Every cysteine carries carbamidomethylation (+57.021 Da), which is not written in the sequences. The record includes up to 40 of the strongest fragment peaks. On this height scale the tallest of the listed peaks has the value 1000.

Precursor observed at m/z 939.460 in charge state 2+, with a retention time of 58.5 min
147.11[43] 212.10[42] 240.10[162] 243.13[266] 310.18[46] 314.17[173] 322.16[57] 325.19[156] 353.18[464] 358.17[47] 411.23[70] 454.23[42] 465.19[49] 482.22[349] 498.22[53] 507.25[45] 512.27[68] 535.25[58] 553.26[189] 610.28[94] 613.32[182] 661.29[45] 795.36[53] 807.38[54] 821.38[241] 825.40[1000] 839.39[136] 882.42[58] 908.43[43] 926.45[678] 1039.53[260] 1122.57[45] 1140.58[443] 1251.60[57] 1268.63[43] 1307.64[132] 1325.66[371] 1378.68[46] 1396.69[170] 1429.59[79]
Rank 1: [Gln->pyro-Glu]-QQLEAGQTLTPDTTTYK
Estimated confidence: 0.99
Calculated monoisotopic mass: 1876.9054 Da; Explained intensity: 94%; Backbone bonds with an ion: 14 of 16; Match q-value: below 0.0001; From protein: Glutamate-rich WD repeat-containing protein 1 (SMACR_07858, A0A8S8ZCW4); Organism: Sordaria macrospora; Measured neutral mass: 1876.905 Da; Stretches of unproven order: Q1-Q2, P11-D12
Fragment annotation: y1 147.11 | a2 212.10 | b2 240.10 | internal LE 243.13 | y2 310.18 | internal LEA 314.17 | a3 325.19 | b3 353.18 | internal AGQT 358.17 | y3 411.23 | a4 454.23 | b4-NH3 465.19 | b4 482.22 | y4 512.27 | b5-H2O 535.25 | b5 553.26 | b6 610.28 | y5 613.32 | y7-H2O 807.38 | b8-H2O 821.38 | y7 825.40 | b8 839.39 | y8-H2O 908.43 | y8 926.45 | y9 1039.53 | y10-H2O 1122.57 | y10 1140.58 | y11-NH3 1251.60 | y11 1268.63 | y12-H2O 1307.64 | y12 1325.66 | y13-H2O 1378.68 | y13 1396.69

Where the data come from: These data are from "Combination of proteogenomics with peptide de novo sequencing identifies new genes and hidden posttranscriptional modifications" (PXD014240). Sample organism: Sordaria macrospora. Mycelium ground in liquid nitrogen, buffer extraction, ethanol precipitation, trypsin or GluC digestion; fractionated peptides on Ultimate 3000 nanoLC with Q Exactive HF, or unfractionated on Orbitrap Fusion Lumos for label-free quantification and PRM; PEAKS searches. Sample conditions: strain: R19027 (wild type); genotype: wild type; genome: PRJNA391581; material: mycelium; time: 7 days; medium: BMM liquid medium; method: trypsin digestion, pH 8. Proteins were digested with trypsin.